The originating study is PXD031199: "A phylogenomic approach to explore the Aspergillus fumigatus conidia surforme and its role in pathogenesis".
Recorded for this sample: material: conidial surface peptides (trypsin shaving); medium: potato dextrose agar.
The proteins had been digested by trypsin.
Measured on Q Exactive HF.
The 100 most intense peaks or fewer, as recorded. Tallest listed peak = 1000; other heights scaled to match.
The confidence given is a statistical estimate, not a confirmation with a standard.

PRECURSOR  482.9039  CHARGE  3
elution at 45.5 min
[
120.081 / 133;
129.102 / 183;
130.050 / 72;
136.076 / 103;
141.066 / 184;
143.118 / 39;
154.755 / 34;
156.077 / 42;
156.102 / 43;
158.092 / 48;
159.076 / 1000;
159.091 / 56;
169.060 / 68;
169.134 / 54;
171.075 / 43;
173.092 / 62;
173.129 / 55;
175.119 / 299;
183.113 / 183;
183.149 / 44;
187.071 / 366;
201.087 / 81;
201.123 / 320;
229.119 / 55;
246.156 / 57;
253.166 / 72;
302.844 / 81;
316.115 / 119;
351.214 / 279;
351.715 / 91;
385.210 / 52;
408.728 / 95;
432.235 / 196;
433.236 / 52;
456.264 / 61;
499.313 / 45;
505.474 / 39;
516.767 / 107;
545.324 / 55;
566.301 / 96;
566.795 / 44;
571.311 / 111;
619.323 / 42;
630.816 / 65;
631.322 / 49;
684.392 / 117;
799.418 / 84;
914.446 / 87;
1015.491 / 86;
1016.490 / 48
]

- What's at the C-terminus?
  The residue is arginine (R).

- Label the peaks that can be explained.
  y(1)-NH3: 158.092
a(2): 159.076
immonium W: 159.091
b(2)-H2O: 169.060
internal AE-CO: 173.092
internal IS-CO: 173.129
y(1): 175.119
internal IS-H2O: 183.113
b(2): 187.071
internal AE: 201.087
internal IS: 201.123
internal DL: 229.119
y(2): 246.156
b(3): 316.115
y(5) 2+: 351.214
y(5) 2+ 13C: 351.715
y(6) 2+: 408.728
y(3): 432.235
y(3) 13C: 433.236
y(9) 2+: 566.301
y(4)-NH3: 571.311
y(10) 2+: 630.816
y(10) 2+ 13C: 631.322
y(5)-NH3: 684.392
y(6)-NH3: 799.418
y(7)-NH3: 914.446

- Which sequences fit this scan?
  DAEISDDLRWAR (99%)

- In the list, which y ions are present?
  y1, y2, y3, y5, y6, y9 and y10.